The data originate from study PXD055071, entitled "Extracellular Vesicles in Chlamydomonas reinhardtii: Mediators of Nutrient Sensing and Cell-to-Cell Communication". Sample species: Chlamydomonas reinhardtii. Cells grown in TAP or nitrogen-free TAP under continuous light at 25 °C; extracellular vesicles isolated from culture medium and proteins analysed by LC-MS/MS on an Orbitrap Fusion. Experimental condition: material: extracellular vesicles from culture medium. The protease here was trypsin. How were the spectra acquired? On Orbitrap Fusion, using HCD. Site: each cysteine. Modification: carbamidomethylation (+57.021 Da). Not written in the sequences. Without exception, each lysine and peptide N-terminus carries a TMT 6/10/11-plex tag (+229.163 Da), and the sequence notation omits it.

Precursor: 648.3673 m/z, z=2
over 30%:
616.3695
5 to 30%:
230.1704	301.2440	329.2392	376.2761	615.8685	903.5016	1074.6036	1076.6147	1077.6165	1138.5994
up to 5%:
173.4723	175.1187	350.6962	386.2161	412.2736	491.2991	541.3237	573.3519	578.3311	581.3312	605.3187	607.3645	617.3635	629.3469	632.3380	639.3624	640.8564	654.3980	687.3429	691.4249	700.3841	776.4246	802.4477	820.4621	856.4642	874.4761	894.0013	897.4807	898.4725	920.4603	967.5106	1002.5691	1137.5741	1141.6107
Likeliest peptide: VM(ox)ELSDK
ID confidence: 99%
Theoretical neutral mass: 1294.7208 Da
Mass error: -0.6 ppm
Cleavages seen: 6 of 6
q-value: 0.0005
Protein match: BAR domain-containing protein (CHLRE_09g392500v5, A8IZS7)
Position in protein: 78-84
Residues whose order the peaks leave open: none
Labelled peaks: y1 (376.2761), y2 (491.2991), y3 (578.3311), y4 (691.4249), y5 (820.4621), y6 (967.5106), b1 (329.2392), b3 (605.3187), b6 (920.4603), y5-H2O (802.4477), y6-CH4SO (903.5016), b2-CH4SO (412.2736), b4-H2O (700.3841), b6-CH4SO (856.4642), a1 (301.2440), precursor-CH4SO++ (616.3695), precursor-H2O++ (639.3624), cleaved tag (230.1704)